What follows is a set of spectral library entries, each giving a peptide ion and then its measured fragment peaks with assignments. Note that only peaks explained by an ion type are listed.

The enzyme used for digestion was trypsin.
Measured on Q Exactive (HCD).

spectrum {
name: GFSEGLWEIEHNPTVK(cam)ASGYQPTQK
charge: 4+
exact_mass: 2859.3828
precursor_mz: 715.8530
| # | m/z | Intensität | Zuordnung |
| ---: | ---: | ---: | ---: |
| 1 | 101.072 | 4 | Q immonium |
| 2 | 110.072 | 6 | H immonium |
| 3 | 120.081 | 64 | F immonium |
| 4 | 129.103 | 7 | y1-H2O |
| 5 | 143.118 | 5 | GL-CO internal |
| 6 | 147.113 | 6 | y1 |
| 7 | 159.092 | 15 | W immonium |
| 8 | 171.113 | 7 | GL internal |
| 9 | 177.103 | 100 | a2 |
| 10 | 189.087 | 19 | SE-CO internal |
| 11 | 199.072 | 4 | SE-H2O internal |
| 12 | 205.097 | 32 | b2 |
| 13 | 217.082 | 30 | SE internal |
| 14 | 258.145 | 6 | y2-NH3 |
| 15 | 274.106 | 16 | SEG internal |
| 16 | 275.173 | 5 | y2 |
| 17 | 292.130 | 11 | b3 |
| 18 | 316.130 | 6 | WE internal |
| 19 | 359.194 | 18 | y3-NH3 |
| 20 | 387.188 | 26 | SEGL internal |
| 21 | 403.164 | 5 | b4-H2O |
| 22 | 473.274 | 27 | y4 |
| 23 | 573.268 | 5 | b6-H2O |
| 24 | 582.805 | 9 | y10++ |
| 25 | 583.315 | 7 | y5-H2O |
| 26 | 652.338 | 15 | y17+++ |
| 27 | 695.356 | 5 | y18+++ |
| 28 | 731.388 | 13 | y13++ |
| 29 | 757.377 | 15 | y19+++ |
| 30 | 788.408 | 8 | y14++ |
| 31 | 814.086 | 15 | y21+++ |
| 32 | 821.421 | 9 | y7 |
| 33 | 856.938 | 12 | y15++ |
| 34 | 857.435 | 13 | y15++ isotope |
| 35 | 886.112 | 15 | y23+++ |
| 36 | 908.448 | 19 | y8 |
| 37 | 921.461 | 8 | y16++ |
| 38 | 978.008 | 12 | y17++ |
| 39 | 979.482 | 27 | y9 |
| 40 | 1042.528 | 12 | y18++ |
| 41 | 1135.571 | 10 | y19++ |
| 42 | 1164.608 | 12 | y10 |
| 43 | 1263.679 | 5 | y11 |
| 44 | 1461.764 | 8 | y13 |
}
P(correct): 90%

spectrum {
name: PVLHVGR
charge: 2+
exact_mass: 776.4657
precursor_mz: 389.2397
| # | m/z | Intensität | Zuordnung |
| ---: | ---: | ---: | ---: |
| 1 | 110.072 | 20 | H immonium |
| 2 | 158.092 | 4 | y1-NH3 |
| 3 | 169.134 | 92 | a2 |
| 4 | 175.119 | 28 | y1 |
| 5 | 197.129 | 51 | b2 |
| 6 | 232.140 | 9 | y2 |
| 7 | 234.638 | 24 | y4++ |
| 8 | 237.135 | 4 | HV internal |
| 9 | 251.150 | 9 | LH internal |
| 10 | 291.180 | 22 | y5++ |
| 11 | 310.214 | 4 | b3 |
| 12 | 331.209 | 25 | y3 |
| 13 | 340.714 | 10 | y6++ |
| 14 | 350.220 | 7 | VLH internal |
| 15 | 451.242 | 4 | y4-NH3 |
| 16 | 468.268 | 58 | y4 |
| 17 | 581.353 | 100 | y5 |
| 18 | 680.420 | 30 | y6 |
}
P(correct): 99%

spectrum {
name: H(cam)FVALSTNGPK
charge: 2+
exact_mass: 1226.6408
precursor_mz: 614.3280
| # | m/z | Intensität | Zuordnung |
| ---: | ---: | ---: | ---: |
| 1 | 110.072 | 4 | H immonium |
| 2 | 120.081 | 4 | F immonium |
| 3 | 129.102 | 8 | y1-H2O |
| 4 | 130.087 | 3 | y1-NH3 |
| 5 | 147.113 | 8 | y1 |
| 6 | 167.093 | 100 | a1 |
| 7 | 226.155 | 2 | y2-H2O |
| 8 | 244.166 | 11 | y2 |
| 9 | 301.187 | 13 | y3 |
| 10 | 314.162 | 27 | a2 |
| 11 | 342.157 | 53 | b2 |
| 12 | 373.209 | 2 | ALST internal |
| 13 | 398.207 | 4 | y4-NH3 |
| 14 | 415.231 | 6 | y4 |
| 15 | 423.214 | 11 | b3-H2O |
| 16 | 441.225 | 8 | b3 |
| 17 | 499.252 | 2 | y5-NH3 |
| 18 | 512.260 | 6 | b4 |
| 19 | 516.278 | 3 | y5 |
| 20 | 586.285 | 3 | y6-NH3 |
| 21 | 603.309 | 8 | y6 |
| 22 | 605.326 | 7 | prec-H2O++ |
| 23 | 605.821 | 12 | prec-NH3++ |
| 24 | 625.347 | 7 | b5 |
| 25 | 694.360 | 2 | b6-H2O |
| 26 | 712.374 | 1 | b6 |
| 27 | 716.393 | 6 | y7 |
| 28 | 770.399 | 2 | y8-NH3 |
| 29 | 787.432 | 20 | y8 |
| 30 | 795.417 | 1 | b7-H2O |
| 31 | 813.418 | 1 | b7 |
| 32 | 868.484 | 3 | y9-H2O |
| 33 | 869.480 | 5 | y9-NH3 |
| 34 | 886.501 | 47 | y9 |
| 35 | 927.463 | 2 | b8 |
| 36 | 984.489 | 5 | b9 |
| 37 | 1015.547 | 3 | y10-H2O |
| 38 | 1016.548 | 4 | y10-NH3 |
| 39 | 1033.570 | 41 | y10 |
}
P(correct): 85%

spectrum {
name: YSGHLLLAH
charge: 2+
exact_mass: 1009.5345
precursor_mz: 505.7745
| # | m/z | Intensität | Zuordnung |
| ---: | ---: | ---: | ---: |
| 1 | 110.072 | 100 | H immonium |
| 2 | 136.076 | 85 | Y immonium |
| 3 | 156.077 | 63 | y1 |
| 4 | 223.108 | 7 | a2 |
| 5 | 227.114 | 14 | y2 |
| 6 | 380.728 | 5 | y7++ |
| 7 | 424.241 | 17 | y8++ |
| 8 | 445.184 | 5 | b4 |
| 9 | 453.284 | 7 | y4 |
| 10 | 558.273 | 7 | b5 |
| 11 | 566.365 | 5 | y5 |
| 12 | 671.351 | 6 | b6 |
}
P(correct): 99%